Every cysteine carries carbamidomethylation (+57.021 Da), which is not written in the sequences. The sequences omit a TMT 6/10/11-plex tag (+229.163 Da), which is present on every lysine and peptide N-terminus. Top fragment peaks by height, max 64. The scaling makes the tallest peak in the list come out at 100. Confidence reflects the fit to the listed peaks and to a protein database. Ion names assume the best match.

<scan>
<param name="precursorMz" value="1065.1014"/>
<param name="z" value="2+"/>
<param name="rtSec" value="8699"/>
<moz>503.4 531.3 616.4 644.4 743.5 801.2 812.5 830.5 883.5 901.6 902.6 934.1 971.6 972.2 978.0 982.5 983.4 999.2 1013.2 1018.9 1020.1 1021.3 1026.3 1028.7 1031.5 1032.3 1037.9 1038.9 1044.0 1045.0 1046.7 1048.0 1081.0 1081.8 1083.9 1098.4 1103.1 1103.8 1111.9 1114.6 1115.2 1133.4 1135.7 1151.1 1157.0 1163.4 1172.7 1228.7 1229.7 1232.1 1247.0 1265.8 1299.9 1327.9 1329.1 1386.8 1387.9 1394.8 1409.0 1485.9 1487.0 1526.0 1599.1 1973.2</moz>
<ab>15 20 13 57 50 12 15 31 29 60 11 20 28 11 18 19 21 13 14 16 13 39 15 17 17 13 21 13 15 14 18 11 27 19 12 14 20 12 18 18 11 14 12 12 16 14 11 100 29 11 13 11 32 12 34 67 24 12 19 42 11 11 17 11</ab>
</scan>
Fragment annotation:
ion	m/z
y10	1228.7
y12	1386.8
b7	901.6
b4	644.4
b5	743.5
y13	1485.9
y11 or b11	1299.9
y6	830.5
b7-H2O	883.5
y10 M+1	1229.7
y12 M+1	1387.9
b3	531.3
b9	1111.9
y14	1599.1
a3	503.4
y6-H2O or b6-H2O	812.5
a4	616.4
b12-H2O	1394.8
y13 M+1	1487.0
b13	1526.0
b7 M+1	902.6
Proposed peptides: {"GPFLVSAPLSTIINWER": "99%"}
Mods: only the fixed ones | Calculated monoisotopic mass: 2128.1884 Da | Error: -0.1 ppm | Bond coverage: 7 of 16 | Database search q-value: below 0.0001 | Measured neutral mass: 2128.188 Da

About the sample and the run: The specimen is from Homo sapiens. enzyme=trypsin. The fragmentation method was CID, and the measurements were made on Orbitrap Fusion. Fragment m/z values are accurate only to about 0.5.